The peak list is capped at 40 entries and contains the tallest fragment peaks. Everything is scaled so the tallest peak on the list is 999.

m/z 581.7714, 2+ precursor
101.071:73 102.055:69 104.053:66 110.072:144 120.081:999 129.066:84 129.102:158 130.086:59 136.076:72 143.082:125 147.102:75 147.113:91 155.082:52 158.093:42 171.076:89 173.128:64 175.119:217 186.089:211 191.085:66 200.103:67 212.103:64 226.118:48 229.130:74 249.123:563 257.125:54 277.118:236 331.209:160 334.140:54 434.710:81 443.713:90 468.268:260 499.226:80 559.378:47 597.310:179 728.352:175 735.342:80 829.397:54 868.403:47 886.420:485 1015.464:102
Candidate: FEGTMEHGVR (almost certain)
Chemical formula: C49H75N15O16S; Calculated monoisotopic mass: 1161.5237 Da; Share of listed intensity explained: 71%; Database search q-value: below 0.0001; Source protein: Radial spoke protein 10 (RSP10, Q27YU4); Species: Chlamydomonas reinhardtii; Observed mass: 1161.528 Da; Stretches of unproven order: G8-V9
Explained peaks:
101.071 73 ?
102.055 69 imm(E)
104.053 66 imm(M)
110.072 144 imm(H)
120.081 999 imm(F)
129.066 84 ?
129.102 158 ?
130.086 59 ?
136.076 72 ?
143.082 125 ?
147.102 75 ?
147.113 91 ?
155.082 52 ?
158.093 42 y1-NH3
171.076 89 ?
173.128 64 ?
175.119 217 y1
186.089 211 ?
191.085 66 ?
200.103 67 ?
212.103 64 ?
226.118 48 ?
229.130 74 ?
249.123 563 a2
257.125 54 ?
277.118 236 b2
331.209 160 y3
334.140 54 b3
434.710 81 y8-H2O^2
443.713 90 y8^2
468.268 260 y4
499.226 80 y9-H2O^2
559.378 47 ?
597.310 179 y5
728.352 175 y6
735.342 80 ?
829.397 54 y7
868.403 47 y8-H2O
886.420 485 y8
1015.464 102 y9

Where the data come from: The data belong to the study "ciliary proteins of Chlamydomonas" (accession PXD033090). Sample organism: Chlamydomonas reinhardtii. The study asks how different transition zone proteins control the protein composition of cilia in Chlamydomonas reinhardtii. Cilia were isolated from wild type and three transition zone mutants (tctn1, cep290, nphp4) and profiled by label-free proteomics. The proteins were cleaved with trypsin. The spectra come from Q Exactive HF, and fragmentation was by HCD.